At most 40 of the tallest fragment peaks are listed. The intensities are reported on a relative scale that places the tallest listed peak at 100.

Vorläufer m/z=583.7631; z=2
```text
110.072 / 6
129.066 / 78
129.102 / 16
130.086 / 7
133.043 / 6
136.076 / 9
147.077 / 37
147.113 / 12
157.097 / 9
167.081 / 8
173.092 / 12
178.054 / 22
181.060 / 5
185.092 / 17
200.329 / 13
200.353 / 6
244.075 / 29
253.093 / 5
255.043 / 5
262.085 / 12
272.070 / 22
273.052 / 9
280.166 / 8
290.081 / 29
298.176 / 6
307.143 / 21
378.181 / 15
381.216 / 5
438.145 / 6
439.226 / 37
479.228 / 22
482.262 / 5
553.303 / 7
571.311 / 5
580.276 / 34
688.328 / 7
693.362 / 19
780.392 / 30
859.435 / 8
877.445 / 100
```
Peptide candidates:
#1 EC[+57.0215]PSLTTAC[+57.0215]K: confident, 99%
Mods: carbamidomethylation on C2 and carbamidomethylation on C9
Molecular formula: C46H79N13O18S2
Calculated monoisotopic mass: 1165.5107 Da
Intensity explained: 64%
Cleavages seen: 8 of 9
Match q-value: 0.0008
Source protein: Uncharacterized protein (GEV33_005744, A0A8J6LCC4)
Residues: 35-44
Observed mass: 1165.512 Da
Order taken from the database: E1-C2
Fragment annotation:
129.10	y1-H2O
130.09	y1-NH3
133.04	immonium C(cam)
147.11	y1
157.10	internal-PS-CO
167.08	internal-PS-H2O
173.09	internal-TA
185.09	internal-PS
262.09	a2
272.07	b2-H2O
280.17	internal-PSL-H2O
290.08	b2
298.18	internal-PSL
307.14	y2
378.18	y3
439.23	y8++
479.23	y4
571.31	internal-PSLTTA
580.28	y5
693.36	y6
780.39	y7
859.44	y8-H2O
877.45	y8

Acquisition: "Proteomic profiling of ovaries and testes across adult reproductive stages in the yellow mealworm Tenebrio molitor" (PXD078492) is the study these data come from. The sample analysed here came from Tenebrio molitor. Sample conditions: material: ovary; time: 1 days post-eclosion. Proteolysis: trypsin. MS/MS on Q Exactive HF, fragmentation by HCD.